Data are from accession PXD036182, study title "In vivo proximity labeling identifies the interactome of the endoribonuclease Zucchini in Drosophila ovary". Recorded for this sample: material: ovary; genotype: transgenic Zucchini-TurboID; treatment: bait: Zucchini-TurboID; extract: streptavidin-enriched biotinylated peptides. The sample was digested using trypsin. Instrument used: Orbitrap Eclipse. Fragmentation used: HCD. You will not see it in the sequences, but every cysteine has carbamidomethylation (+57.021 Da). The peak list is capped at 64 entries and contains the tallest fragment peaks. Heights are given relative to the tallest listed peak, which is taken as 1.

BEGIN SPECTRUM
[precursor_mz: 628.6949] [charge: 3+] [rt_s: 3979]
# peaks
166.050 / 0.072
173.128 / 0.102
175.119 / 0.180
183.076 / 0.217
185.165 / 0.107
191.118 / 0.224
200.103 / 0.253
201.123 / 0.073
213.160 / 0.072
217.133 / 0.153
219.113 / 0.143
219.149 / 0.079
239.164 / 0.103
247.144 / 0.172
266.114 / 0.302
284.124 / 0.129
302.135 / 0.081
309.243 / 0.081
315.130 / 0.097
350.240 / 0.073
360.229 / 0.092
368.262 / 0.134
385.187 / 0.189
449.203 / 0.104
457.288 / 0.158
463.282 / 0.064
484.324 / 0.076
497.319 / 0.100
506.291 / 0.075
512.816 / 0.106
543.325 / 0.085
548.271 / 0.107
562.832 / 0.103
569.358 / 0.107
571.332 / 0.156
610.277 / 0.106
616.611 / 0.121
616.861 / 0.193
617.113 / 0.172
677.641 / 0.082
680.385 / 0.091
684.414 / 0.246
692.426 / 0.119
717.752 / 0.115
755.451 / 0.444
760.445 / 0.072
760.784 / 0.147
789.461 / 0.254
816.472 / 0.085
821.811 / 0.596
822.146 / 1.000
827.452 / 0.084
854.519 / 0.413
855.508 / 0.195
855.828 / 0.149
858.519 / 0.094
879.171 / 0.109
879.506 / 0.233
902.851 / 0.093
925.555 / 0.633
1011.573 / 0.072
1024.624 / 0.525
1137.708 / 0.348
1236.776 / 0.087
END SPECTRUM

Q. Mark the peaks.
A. {"y1": 175.119, "b2-NH3": 183.076, "b2": 200.103, "internal-DSV-H2O": 284.124, "internal-DSV": 302.135, "b3": 315.130, "internal-FVI": 360.229, "internal-DSVF": 449.203, "y4": 457.288, "y9++": 463.282, "y10++": 512.816, "y11++": 569.358, "y5": 571.332, "y6": 684.414, "y13++": 692.426, "y7": 755.451, "y8": 854.519, "y9": 925.555, "y10": 1024.624, "y11": 1137.708, "y12": 1236.776}

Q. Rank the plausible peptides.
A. AQDSVFVIVAVAINPKGR
Certainty: 99%
Next best: nothing close

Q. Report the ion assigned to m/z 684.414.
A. The ion observed at m/z 684.414 is y6. It represents the last 6 residues (INPKGR), charge 1+.